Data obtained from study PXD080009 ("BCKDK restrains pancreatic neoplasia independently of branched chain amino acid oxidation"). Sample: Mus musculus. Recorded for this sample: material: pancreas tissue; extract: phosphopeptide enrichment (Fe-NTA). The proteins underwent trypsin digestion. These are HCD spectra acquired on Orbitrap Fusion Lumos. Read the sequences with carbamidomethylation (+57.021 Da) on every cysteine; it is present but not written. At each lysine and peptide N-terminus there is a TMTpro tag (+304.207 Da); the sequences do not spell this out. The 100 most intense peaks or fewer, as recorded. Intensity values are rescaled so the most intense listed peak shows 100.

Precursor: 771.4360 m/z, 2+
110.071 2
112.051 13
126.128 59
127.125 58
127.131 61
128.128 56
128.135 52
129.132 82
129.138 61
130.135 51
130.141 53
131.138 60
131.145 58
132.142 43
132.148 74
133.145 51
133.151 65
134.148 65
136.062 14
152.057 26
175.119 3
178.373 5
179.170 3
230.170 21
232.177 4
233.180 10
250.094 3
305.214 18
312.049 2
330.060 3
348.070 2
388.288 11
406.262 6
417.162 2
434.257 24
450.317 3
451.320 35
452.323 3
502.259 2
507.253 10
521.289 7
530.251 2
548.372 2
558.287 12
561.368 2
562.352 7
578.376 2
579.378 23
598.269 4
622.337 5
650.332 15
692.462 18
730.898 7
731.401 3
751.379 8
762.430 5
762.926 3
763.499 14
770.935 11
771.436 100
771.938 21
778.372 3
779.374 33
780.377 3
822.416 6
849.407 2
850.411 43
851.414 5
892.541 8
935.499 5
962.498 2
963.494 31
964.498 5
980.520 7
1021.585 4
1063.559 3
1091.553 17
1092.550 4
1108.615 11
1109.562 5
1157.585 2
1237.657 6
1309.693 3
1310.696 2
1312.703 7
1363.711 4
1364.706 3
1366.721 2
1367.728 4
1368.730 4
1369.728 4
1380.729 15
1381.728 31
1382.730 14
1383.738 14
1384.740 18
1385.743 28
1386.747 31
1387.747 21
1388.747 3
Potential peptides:
  ESEEALQK [0.99]
Mods: only the fixed ones; Molecular formula: C54[13C]14H114N12[15N]4O23; Calculated monoisotopic mass: 1540.8594 Da; Share of listed intensity explained: 78%; Backbone bonds with an ion: 7 of 7; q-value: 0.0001; Measured neutral mass: 1540.857 Da; Order not shown by the fragments: none
Ion assignments: 126.128 (reporter ion) | 127.125 (reporter ion) | 127.131 (reporter ion) | 128.128 (reporter ion) | 128.135 (reporter ion) | 129.132 (reporter ion) | 129.138 (reporter ion) | 130.135 (reporter ion) | 130.141 (reporter ion) | 131.138 (reporter ion) | 131.145 (reporter ion) | 132.142 (reporter ion) | 132.148 (reporter ion) | 133.145 (reporter ion) | 133.151 (reporter ion) | 134.148 (reporter ion) | 305.214 (tag ion) | 406.262 (a1) | 417.162 (int(SEEA)) | 434.257 (b1) | 451.320 (y1) | 452.323 (y1 M+1) | 521.289 (b2) | 561.368 (y2-H2O) | 562.352 (y2-NH3) | 579.378 (y2) | 622.337 (a3) | 650.332 (b3) | 692.462 (y3) | 751.379 (a4) | 762.430 (precursor-H2O 2+) | 762.926 (precursor-H2O 2+ M+1) | 763.499 (y4) | 771.436 (precursor 2+) | 771.938 (precursor 2+ M+1) | 779.374 (b4) | 780.377 (b4 M+1) | 822.416 (a5) | 850.411 (b5) | 851.414 (b5 M+1) | 892.541 (y5) | 935.499 (a6) | 963.494 (b6) | 964.498 (b6 M+1) | 1021.585 (y6) | 1063.559 (a7) | 1091.553 (b7) | 1092.550 (b7 M+1) | 1108.615 (y7)